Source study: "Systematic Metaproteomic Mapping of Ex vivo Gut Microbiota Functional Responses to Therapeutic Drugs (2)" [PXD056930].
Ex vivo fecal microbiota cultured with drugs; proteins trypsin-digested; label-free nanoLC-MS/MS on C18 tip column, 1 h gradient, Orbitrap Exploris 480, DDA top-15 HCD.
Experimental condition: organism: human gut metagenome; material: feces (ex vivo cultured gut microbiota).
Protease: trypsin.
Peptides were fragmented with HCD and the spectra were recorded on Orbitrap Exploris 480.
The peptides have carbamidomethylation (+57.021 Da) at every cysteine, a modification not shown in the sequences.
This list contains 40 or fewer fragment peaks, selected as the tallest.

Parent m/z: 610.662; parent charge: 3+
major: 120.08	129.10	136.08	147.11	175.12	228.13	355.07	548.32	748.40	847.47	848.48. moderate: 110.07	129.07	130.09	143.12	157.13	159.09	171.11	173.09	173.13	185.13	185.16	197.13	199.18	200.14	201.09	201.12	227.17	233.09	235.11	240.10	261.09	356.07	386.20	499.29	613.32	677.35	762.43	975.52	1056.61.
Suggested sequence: VQSALNIEQVAEPYIR
Conf.: 0.99
Explained intensity: 37%; Bonds covered: 10 of 15
Fragment annotation: 136.08 Y immonium, 175.12 y1, 200.14 a2, 228.13 b2, 386.20 b4, 499.29 b5, 548.32 y4, 613.32 b6, 677.35 y5, 748.40 y6, 847.47 y7, 975.52 y8